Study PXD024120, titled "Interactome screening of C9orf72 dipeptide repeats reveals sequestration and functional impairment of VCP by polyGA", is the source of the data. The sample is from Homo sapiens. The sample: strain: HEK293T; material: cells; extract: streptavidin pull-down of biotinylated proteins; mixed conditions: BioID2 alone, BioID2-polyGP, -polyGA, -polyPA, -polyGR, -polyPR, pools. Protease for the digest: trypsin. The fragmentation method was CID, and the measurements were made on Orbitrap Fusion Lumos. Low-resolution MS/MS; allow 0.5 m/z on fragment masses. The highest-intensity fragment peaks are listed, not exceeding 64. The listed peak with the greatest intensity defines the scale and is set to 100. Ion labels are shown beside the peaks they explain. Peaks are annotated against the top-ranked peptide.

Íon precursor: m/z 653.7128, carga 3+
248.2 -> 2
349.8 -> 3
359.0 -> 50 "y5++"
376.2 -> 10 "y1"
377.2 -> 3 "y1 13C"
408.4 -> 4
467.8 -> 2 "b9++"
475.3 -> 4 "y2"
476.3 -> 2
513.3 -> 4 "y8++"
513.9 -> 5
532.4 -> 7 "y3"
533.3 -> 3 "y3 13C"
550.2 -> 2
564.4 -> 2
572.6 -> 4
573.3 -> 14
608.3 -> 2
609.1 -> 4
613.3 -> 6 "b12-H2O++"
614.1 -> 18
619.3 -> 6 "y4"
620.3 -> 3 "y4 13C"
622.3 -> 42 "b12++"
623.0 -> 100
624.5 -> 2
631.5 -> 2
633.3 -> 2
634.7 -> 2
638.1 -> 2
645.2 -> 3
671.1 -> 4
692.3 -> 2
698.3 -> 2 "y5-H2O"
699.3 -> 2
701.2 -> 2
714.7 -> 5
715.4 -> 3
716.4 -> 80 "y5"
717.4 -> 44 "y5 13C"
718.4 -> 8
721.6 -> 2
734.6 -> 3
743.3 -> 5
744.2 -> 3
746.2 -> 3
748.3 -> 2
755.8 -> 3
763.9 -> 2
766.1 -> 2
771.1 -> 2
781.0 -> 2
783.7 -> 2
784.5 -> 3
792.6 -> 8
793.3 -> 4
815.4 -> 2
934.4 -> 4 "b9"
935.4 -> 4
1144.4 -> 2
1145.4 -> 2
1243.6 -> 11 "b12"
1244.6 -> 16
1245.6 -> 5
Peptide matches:
1) RPPAAPENTPLVPSGVK[+229.1629], good, 90%
Calculated mass: 1958.1152 Da | Precursor mass error: +0.7 ppm | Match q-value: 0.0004 | From protein: Protein PRRC2A (PRRC2A, P48634) | Position in protein: 124-140 | Observed mass: 1958.117 Da | Residues the ladder does not order: R1-T9, P10-V12